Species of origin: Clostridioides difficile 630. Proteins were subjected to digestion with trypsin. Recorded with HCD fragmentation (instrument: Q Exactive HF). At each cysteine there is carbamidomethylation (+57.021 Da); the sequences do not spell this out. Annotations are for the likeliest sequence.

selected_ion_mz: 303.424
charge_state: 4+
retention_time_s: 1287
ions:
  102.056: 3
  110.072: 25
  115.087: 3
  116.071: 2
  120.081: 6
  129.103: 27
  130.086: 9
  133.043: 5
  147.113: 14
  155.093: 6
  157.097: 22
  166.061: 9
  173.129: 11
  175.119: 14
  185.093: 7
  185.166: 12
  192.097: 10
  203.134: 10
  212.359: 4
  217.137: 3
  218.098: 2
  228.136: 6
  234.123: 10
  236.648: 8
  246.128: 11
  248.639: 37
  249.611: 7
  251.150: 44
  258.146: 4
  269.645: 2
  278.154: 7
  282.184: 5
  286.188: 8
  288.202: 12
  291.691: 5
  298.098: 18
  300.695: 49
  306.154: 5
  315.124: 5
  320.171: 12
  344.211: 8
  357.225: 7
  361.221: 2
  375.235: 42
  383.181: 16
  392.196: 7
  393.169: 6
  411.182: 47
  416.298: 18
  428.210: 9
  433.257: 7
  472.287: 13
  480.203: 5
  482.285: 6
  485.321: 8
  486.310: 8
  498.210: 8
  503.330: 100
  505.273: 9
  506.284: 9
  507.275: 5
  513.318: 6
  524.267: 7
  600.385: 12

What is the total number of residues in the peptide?
10 residues in total.

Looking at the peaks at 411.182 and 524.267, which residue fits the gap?
The observed gap, 113.085, agrees with the residue mass of leucine or isoleucine (L/I), 113.084.

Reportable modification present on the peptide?
No, none to report.

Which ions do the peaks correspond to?
147.113 y1 +K; 416.298 y3 +IR; 503.330 y4 +S; 600.385 y5 +P; 300.695 y5++; 344.211 y6++ +S; 251.150 b2 +IH; 411.182 b3 +C; 524.267 b4 +I; 306.154 b5++ +S; 129.103 y1-H2O; 130.086 y1-NH3; 286.188 y2-NH3; 485.321 y4-H2O; 291.691 y5-H2O++; 393.169 b3-H2O; 157.097 int(SP-CO); 185.093 int(SP); 298.098 int(HC); 357.225 int(SIR); 498.210 int(HCIS); 110.072 immonium H; 133.043 immonium C(cam)

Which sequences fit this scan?
IHCISPSIRK
Estimated confidence: confident

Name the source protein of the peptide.
Bifunctional carbon monoxide dehydrogenase/acetyl-CoA synthase, methyltransferase subunit (CD630_07270, Q189S6), residues 11 to 20.

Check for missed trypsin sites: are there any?
Yes, 1; the enzyme did not cut after R9.

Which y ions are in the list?
y1, y3, y4, y5 and y6.